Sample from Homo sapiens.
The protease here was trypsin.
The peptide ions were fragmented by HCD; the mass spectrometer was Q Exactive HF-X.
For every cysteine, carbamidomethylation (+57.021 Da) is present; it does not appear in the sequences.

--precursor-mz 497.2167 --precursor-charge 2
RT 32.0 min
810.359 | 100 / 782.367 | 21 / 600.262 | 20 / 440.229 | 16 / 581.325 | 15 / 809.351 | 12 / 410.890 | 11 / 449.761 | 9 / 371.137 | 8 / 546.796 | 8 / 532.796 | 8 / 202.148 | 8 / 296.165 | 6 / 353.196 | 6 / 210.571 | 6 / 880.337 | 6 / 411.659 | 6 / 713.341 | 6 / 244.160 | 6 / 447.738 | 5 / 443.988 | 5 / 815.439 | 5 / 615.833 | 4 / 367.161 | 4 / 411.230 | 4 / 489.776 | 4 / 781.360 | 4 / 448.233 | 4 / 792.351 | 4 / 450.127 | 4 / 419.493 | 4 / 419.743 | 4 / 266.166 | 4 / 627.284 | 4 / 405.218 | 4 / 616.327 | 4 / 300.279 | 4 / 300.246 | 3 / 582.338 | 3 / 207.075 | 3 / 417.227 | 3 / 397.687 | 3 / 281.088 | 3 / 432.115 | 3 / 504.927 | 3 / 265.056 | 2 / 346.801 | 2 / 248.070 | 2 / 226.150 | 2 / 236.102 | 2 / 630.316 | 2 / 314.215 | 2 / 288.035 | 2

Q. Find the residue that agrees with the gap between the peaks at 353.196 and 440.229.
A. The interval measures 87.033 and matches serine (S), residue mass 87.032.

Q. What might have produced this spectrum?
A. IS[Phospho]ICSSDK[Label:2H(4)] - 99%

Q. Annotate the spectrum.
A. y2 at 266.17, b2 at 281.09, y3 at 353.20, y4 at 440.23, parent-H3PO4(2+) at 448.23, int. CSSD at 450.13, y5 at 600.26, y6 at 713.34, y7-H3PO4 at 782.37, y7 at 880.34

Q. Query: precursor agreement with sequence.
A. The mass error is +0.1 ppm, as the calculated m/z is 497.2167.

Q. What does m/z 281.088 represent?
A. m/z 281.088 represents b2, namely the first 2 residues (IS), charge 1+.

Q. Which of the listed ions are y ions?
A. y2, y3, y4, y5, y6 and y7.